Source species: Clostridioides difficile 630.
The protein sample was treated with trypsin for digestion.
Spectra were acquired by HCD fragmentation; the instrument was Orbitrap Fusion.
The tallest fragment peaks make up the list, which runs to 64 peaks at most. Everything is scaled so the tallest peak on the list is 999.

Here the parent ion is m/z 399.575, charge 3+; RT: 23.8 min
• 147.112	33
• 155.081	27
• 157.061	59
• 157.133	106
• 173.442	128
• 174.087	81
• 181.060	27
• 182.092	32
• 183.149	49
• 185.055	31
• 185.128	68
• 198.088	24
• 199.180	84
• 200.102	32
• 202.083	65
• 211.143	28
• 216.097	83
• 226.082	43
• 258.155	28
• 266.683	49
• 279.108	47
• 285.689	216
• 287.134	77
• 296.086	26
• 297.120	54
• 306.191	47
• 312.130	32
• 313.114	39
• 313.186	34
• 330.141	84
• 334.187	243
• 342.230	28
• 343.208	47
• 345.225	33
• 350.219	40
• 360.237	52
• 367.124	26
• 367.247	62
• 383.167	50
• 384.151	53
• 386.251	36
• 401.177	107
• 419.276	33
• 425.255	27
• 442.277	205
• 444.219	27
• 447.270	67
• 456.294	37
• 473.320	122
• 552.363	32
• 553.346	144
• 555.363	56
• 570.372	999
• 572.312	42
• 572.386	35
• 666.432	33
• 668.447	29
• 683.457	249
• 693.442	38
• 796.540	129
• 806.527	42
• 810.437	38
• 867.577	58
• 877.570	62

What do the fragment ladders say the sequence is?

The precursor has m/z 399.575 and charge 3+, which gives a neutral mass of 1195.703 Da.

Here is the y series, read from the C-terminus and starting from water plus a proton (19.018):
y1 147.112: +128.094 = K
y3 360.237: +213.125 = a gap (could be G + R, or N + V, in either order)
y4 473.320: +113.083 = L/I
y5 570.372: +97.052 = P
y6 683.457: +113.085 = L/I
y7 796.540: +113.083 = L/I
y8 867.577: +71.037 = A
From the final y ion to the whole peptide (MH+): 329.13 = unidentified residues

Here is the b series, read from the N-terminus and starting from a proton (1.007):
b2 202.083: +201.076 = a gap (could be N + S, in either order)
b3 330.141: +128.058 = Q
b4 401.177: +71.036 = A

Reading, N- to C-terminus: <201.076>QALLPL<213.125>K (unresolved stretches are given as masses). Mass does not tell L from I, so L stands for either.

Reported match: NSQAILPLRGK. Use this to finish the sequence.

The gap of 201.076 is NS, calculated 201.075.
The gap of 213.125 is RG, calculated 213.123.
The whole peptide comes to 1195.704 Da, against 1195.703 measured.

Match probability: 0.99
What each peak is: y5+ (570.372), y6+ (683.457), y5++ (285.689), y5-NH3+ (553.346), y7+ (796.540), y4+ (473.320), b4+ (401.177), AI-CO internal (157.133), b3+ (330.141), SQ internal (216.097), a2+ (174.087), SQA internal (287.134), AI internal (185.128), b2+ (202.083), PLR internal (367.247), y8+ (867.577), b4-NH3+ (384.151), y3+ (360.237), b4-H2O+ (383.167), LP-CO internal (183.149), y3-NH3+ (343.208), b3-NH3+ (313.114), y4-NH3+ (456.294), QAI internal (313.186), y6-NH3+ (666.432), y1+ (147.112), b3-H2O+ (312.130), QA internal (200.102), b2-NH3+ (185.055), LP internal (211.143), y6++ (342.230), SQ-H2O internal (198.088)